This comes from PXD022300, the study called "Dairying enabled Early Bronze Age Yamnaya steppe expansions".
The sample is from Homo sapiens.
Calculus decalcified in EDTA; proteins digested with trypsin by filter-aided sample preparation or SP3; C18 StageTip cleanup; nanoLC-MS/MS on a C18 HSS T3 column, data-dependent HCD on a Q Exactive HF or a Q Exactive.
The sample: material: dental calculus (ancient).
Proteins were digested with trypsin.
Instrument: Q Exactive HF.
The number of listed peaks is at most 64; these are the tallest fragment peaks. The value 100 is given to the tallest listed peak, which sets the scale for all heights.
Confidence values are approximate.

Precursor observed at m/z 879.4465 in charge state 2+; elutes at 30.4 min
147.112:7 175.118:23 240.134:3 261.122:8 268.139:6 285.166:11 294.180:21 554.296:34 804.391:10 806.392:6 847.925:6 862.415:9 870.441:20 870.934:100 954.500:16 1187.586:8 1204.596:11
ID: QRPSEIKDYSPYFK
Estimated confidence: good
Mods: none; Calculated mass: 1756.8784 Da; Intensity explained: 84%; Precursor neutral mass: 1756.878 Da
Explained peaks: y1 147.112 | y2 294.180 | y4 554.296 | y6 804.391 | b2 285.166 | b8 954.500 | b10 1204.596 | b13^2 806.392 | b2-NH3 268.139 | precursor-H2O^2 870.441 | precursor-NH3^2 870.934 | internal-PY 261.122